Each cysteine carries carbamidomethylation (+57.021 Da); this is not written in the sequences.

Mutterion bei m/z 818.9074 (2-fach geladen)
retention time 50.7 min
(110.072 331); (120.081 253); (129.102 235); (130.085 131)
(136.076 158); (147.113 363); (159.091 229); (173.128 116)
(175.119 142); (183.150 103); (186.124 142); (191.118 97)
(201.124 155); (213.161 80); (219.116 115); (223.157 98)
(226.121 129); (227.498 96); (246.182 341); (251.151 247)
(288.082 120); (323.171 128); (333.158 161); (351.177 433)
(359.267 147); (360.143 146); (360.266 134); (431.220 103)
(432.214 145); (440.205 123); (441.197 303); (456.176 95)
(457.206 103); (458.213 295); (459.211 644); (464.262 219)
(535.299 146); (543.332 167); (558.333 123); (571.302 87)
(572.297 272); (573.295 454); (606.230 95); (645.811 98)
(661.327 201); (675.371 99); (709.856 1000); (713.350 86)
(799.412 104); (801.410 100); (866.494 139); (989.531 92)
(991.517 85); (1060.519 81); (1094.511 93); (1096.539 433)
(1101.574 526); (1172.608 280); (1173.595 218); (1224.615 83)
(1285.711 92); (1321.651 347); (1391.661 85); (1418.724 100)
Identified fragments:
- immonium H, 110.072
- y1-H2O, 129.102
- y1-NH3, 130.085
- y1, 147.113
- immonium W, 159.091
- b3, 288.082
- y4, 543.332
- y11(2+), 675.371
- y7, 866.494
- b10, 1094.511
Potential peptides:
1. DGDPSWIHSVPIWK	very likely
Molecular formula: C77H109N19O21
Precursor mass error: -2.6 ppm
Explained intensity: 15%
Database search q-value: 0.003
Protein's organism: Bos taurus
Precursor neutral mass: 1635.800 Da
Order taken from the database: D1-D3, P4-I7, H8-V10, P11-W13
Likely co-fragmented peptide: NVHLAPGWLMQLEK, charge 2, m/z 818.44; its peaks: b3 351.177, b4 464.262, b5 535.299, y9 1101.574

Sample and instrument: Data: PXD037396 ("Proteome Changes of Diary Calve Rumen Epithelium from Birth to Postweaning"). Origin (species): Bos taurus. Conditions of this sample: strain: Holstein; material: rumen epithelium. Protease: trypsin. Precursors were fragmented using HCD; instrument: Q Exactive HF.